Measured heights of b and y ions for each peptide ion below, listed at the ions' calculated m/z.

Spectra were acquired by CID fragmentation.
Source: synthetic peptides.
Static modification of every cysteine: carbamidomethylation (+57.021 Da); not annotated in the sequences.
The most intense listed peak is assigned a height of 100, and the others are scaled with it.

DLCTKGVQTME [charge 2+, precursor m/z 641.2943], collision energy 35
229.118 (5) <b2>
279.101 (12) <y2>
380.149 (15) <y3>
387.694 (3) <b7²⁺>
389.149 (16) <b3>
447.223 (3) <y8²⁺>
451.724 (1) <b8²⁺>
490.197 (12) <b4>
502.247 (22) <b9²⁺>
508.207 (27) <y4>
527.239 (29) <y9²⁺>
567.768 (100) <b10²⁺>
583.781 (36) <y10²⁺>
607.276 (7) <y5>
618.292 (26) <b5>
664.297 (9) <y6>
675.313 (5) <b6>
774.381 (40) <b7>
792.392 (6) <y7>
893.440 (19) <y8>
902.440 (43) <b8>
1003.488 (29) <b9>
1053.470 (10) <y9>
1134.528 (13) <b10>

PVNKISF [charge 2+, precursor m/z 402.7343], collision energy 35
166.086 (19) <y1>
197.128 (25) <b2>
253.118 (25) <y2>
276.679 (1) <b5²⁺>
311.171 (11) <b3>
320.195 (10) <b6²⁺>
354.208 (2) <y6²⁺>
366.202 (2) <y3>
439.266 (11) <b4>
494.297 (5) <y4>
552.350 (18) <b5>
608.340 (100) <y5>
639.382 (17) <b6>
707.409 (23) <y6>

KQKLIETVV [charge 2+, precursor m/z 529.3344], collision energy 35
217.155 (7) <y2>
257.161 (3) <b2>
306.216 (2) <b5²⁺>
318.202 (2) <y3>
370.737 (2) <b6²⁺>
385.256 (4) <b3>
421.261 (6) <b7²⁺>
447.245 (14) <y4>
465.287 (2) <y8²⁺>
470.795 (100) <b8²⁺>
498.340 (14) <b4>
560.329 (1) <y5>
611.424 (26) <b5>
740.466 (23) <b6>
801.508 (5) <y7>
841.514 (12) <b7>
929.567 (11) <y8>
940.583 (5) <b8>

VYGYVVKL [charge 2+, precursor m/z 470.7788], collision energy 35
260.197 (9) <y2>
263.139 (28) <b2>
320.160 (6) <b3>
339.713 (6) <y6²⁺>
359.265 (6) <y3>
405.231 (14) <b7²⁺>
421.245 (3) <y7²⁺>
458.334 (11) <y4>
483.224 (3) <b4>
582.292 (7) <b5>
621.397 (5) <y5>
678.419 (100) <y6>
681.361 (17) <b6>
809.456 (11) <b7>
841.482 (9) <y7>

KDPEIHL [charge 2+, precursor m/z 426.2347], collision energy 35
244.129 (19) <b2>
269.161 (16) <y2>
304.674 (4) <y5²⁺>
341.182 (2) <b3>
360.687 (80) <b6²⁺>
362.187 (2) <y6²⁺>
382.245 (28) <y3>
470.225 (18) <b4>
511.287 (2) <y4>
583.309 (18) <b5>
608.340 (100) <y5>
720.367 (7) <b6>
723.367 (40) <y6>

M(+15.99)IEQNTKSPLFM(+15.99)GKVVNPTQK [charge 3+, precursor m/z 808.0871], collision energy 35
261.127 (4) <b2>
390.169 (12) <b3>
473.272 (16) <y4>
474.726 (8) <b8²⁺>
485.788 (4) <y9²⁺>
559.305 (8) <y10²⁺>
587.315 (16) <y5>
632.271 (8) <b5>
686.383 (28) <y6>
689.382 (4) <y12²⁺>
733.319 (12) <b6>
737.908 (24) <y13²⁺>
781.424 (100) <y14²⁺>
785.452 (36) <y7>
845.471 (20) <y15²⁺>
861.413 (4) <b7>
868.939 (12) <b15²⁺>
895.995 (20) <y16²⁺>
913.547 (8) <y8>
918.473 (12) <b16²⁺>
948.445 (8) <b8>
953.017 (32) <y17²⁺>
970.568 (20) <y9>
975.495 (20) <b17²⁺>
1017.046 (24) <y18²⁺>
1074.545 (12) <b19²⁺>
1081.567 (36) <y19²⁺>
1117.603 (8) <y10>
1138.574 (16) <b20²⁺>
1158.582 (8) <b10>

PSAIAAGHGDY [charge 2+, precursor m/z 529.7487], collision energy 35
182.081 (5) <y1>
185.092 (8) <b2>
256.129 (29) <b3>
297.108 (2) <y2>
310.127 (1) <y6²⁺>
353.188 (8) <b8²⁺>
354.130 (2) <y3>
369.213 (28) <b4>
381.698 (4) <b9²⁺>
439.212 (85) <b10²⁺>
440.250 (17) <b5>
491.188 (8) <y4>
511.287 (17) <b6>
548.210 (37) <y5>
568.309 (3) <b7>
619.247 (45) <y6>
690.284 (100) <y7>
705.368 (13) <b8>
762.389 (4) <b9>
803.368 (32) <y8>
874.405 (46) <y9>
877.416 (12) <b10>
961.437 (26) <y10>

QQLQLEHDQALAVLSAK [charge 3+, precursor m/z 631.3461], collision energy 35
305.182 (10) <y3>
351.231 (7) <y7²⁺>
370.208 (7) <b3>
418.266 (10) <y4>
496.743 (10) <b8²⁺>
517.334 (23) <y5>
576.822 (30) <y11²⁺>
588.372 (100) <y6>
596.291 (7) <b10²⁺>
641.344 (20) <y12²⁺>
697.886 (83) <y13²⁺>
701.456 (40) <y7>
761.915 (37) <y14²⁺>
772.493 (23) <y8>
818.457 (53) <y15²⁺>
900.551 (10) <y9>
1015.578 (10) <y10>

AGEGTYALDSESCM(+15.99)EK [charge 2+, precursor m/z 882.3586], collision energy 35
276.155 (1) <y2>
315.130 (1) <b4>
416.178 (2) <b5>
423.191 (7) <y3>
557.723 (1) <y9²⁺>
579.241 (10) <b6>
583.221 (15) <y4>
593.242 (1) <y10²⁺>
650.278 (13) <b7>
670.253 (49) <y5>
674.773 (2) <y11²⁺>
725.297 (3) <y12²⁺>
753.808 (8) <y13²⁺>
763.362 (22) <b8>
799.296 (18) <y6>
818.329 (16) <y14²⁺>
846.840 (8) <y15²⁺>
886.328 (4) <y7>
965.421 (7) <b10>
1001.355 (100) <y8>
1094.464 (15) <b11>
1114.439 (70) <y9>
1181.496 (7) <b12>
1185.476 (68) <y10>
1341.526 (3) <b13>
1348.540 (28) <y11>
1449.587 (3) <y12>
1488.562 (4) <b14>
1506.609 (3) <y13>
1617.604 (7) <b15>

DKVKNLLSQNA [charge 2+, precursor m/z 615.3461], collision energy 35
204.098 (11) <y2>
244.129 (12) <b2>
332.156 (8) <y3>
343.198 (20) <b3>
406.255 (2) <b7²⁺>
419.188 (31) <y4>
444.251 (3) <y8²⁺>
449.771 (4) <b8²⁺>
471.293 (15) <b4>
493.785 (3) <y9²⁺>
513.801 (28) <b9²⁺>
532.273 (18) <y5>
557.833 (31) <y10²⁺>
570.822 (92) <b10²⁺>
585.336 (23) <b5>
645.357 (8) <y6>
698.420 (29) <b6>
759.400 (13) <y7>
811.504 (100) <b7>
887.495 (28) <y8>
898.536 (25) <b8>
986.563 (30) <y9>
1026.594 (30) <b9>

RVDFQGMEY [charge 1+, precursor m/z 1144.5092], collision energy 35
371.204 (63) <b3>
518.272 (10) <b4>
646.331 (13) <b5>
703.352 (12) <b6>
834.393 (19) <b7>
963.435 (100) <b8>